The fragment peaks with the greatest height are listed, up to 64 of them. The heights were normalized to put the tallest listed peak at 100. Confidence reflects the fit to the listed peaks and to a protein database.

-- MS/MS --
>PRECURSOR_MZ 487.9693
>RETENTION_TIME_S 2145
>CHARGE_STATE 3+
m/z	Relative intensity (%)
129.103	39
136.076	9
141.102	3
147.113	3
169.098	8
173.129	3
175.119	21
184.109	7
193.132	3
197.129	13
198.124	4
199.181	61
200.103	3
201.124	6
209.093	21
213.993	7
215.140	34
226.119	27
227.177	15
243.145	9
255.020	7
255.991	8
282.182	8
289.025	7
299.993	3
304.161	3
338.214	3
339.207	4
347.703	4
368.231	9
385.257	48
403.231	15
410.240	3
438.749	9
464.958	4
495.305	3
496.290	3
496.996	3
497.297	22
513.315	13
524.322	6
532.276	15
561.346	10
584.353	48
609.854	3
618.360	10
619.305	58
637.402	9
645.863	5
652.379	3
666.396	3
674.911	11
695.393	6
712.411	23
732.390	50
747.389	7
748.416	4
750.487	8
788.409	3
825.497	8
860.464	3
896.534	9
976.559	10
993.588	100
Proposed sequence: ILNKPALQAQPLR (confidence 99%)
Modified residues: none; Monoisotopic mass: 1460.8827 Da; Precursor mass error: +2.3 ppm; Protein match: Histone-lysine N-methyltransferase EHMT1 (EHMT1, Q9H9B1); Order not shown by the fragments: P11-L12
Peak identities: int(PA-CO) (141.102); int(PA) (169.098); y1 (175.119); y3++ (193.132); int(QP-CO) (198.124); a2 (199.181); int(QA) (200.103); int(QP) (226.119); b2 (227.177); int(NK) (243.145); int(PAL) (282.182); y3-NH3 (368.231); y3 (385.257); int(PALQ) (410.240); y4-H2O (495.305); y4-NH3 (496.290); y9++ (497.297); y4 (513.315); y10++ (561.346); y5 (584.353); y11-NH3++ (609.854); y11++ (618.360); b6 (637.402); y12-NH3++ (666.396); y12++ (674.911); y6 (712.411); b7 (750.487); y7 (825.497); y8 (896.534); y9-NH3 (976.559); y9 (993.588)

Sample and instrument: In terms of species, the sample is from Homo sapiens. Ions fragmented via HCD.